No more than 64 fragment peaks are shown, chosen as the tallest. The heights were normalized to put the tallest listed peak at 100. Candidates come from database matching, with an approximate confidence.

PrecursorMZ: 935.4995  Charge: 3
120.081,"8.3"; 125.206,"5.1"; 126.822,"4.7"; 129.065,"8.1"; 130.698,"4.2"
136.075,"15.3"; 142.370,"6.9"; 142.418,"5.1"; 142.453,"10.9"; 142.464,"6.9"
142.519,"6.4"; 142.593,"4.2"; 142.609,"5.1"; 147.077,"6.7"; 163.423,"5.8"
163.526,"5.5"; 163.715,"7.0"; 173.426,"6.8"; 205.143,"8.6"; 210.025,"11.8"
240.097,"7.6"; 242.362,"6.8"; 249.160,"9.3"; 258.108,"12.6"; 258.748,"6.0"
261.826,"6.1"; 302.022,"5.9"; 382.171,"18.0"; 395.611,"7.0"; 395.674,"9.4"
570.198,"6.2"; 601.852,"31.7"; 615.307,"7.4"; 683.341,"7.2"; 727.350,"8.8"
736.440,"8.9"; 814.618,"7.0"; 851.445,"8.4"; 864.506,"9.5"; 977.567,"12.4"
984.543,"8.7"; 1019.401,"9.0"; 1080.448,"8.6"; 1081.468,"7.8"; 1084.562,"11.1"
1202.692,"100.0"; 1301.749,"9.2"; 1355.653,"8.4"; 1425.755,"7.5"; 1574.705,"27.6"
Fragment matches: imm Y (136.075), b2-18 (240.097), b2 (258.108), y10^2+ (601.852), b6-18 (727.350), y6 (736.440), y7 (864.506), y8 (977.567), b9 (1084.562), y10 (1202.692), y11 (1301.749)
Candidate sequences:
* EQPEK[+4.0251]EPELQQYVPQLQNNTILR[+6.0201] (90%)
PTMs: a SILAC label on K5 and a heavy SILAC label on R23
Share of listed intensity explained: 42%
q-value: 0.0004
From protein: Eukaryotic translation initiation factor 3 subunit A (EIF3A, Q14152)
Measured neutral mass: 2803.477 Da

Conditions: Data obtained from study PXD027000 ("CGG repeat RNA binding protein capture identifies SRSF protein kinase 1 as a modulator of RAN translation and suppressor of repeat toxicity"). The sample comes from Homo sapiens. Sample details: strain: HEK293T; material: cells; extract: FLAG pull-down of PP7-tagged RNA. The digesting enzyme was trypsin. Precursors were fragmented using HCD; instrument: Orbitrap Fusion.